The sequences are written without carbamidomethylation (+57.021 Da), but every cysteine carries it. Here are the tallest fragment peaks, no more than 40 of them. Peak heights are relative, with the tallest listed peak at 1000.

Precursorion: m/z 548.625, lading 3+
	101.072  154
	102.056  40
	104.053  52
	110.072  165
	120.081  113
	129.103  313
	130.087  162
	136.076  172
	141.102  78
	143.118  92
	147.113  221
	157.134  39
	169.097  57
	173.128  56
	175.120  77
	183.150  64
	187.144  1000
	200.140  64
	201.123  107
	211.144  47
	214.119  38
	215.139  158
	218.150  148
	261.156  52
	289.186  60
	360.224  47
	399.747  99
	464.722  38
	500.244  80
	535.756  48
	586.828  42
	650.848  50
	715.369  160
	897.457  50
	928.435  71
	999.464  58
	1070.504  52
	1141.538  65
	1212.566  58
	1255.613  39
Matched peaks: 102.056 immonium E, 129.103 y1-H2O, 130.087 y1-NH3, 147.113 y1, 187.144 a2, 200.140 y2-H2O, 201.123 y2-NH3, 214.119 AAA internal, 215.139 b2, 218.150 y2, 289.186 y3, 360.224 y4, 650.848 y13^2, 715.369 y14^2
Peptide call: TLEEIRAEAEAAAAAK
Assignment confidence: very likely
Not ruled out: n/a
Elemental formula: C69H118N20O26; Matched intensity: 57%; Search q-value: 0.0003; Residues whose order the peaks leave open: T1-L2, E4-A12

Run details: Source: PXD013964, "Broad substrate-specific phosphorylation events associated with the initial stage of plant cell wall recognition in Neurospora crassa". The sample material stems from Neurospora crassa. Experimental condition: strain: FGSC 2489; genotype: wild type; medium: Vogel's salts, pre-grown on 2% sucrose; treatment: D-galacturonic acid + L-rhamnose; dose: 1 mM each; time: 2 minute. Protease for the digest: trypsin. Measurements were performed with Q Exactive as the instrument.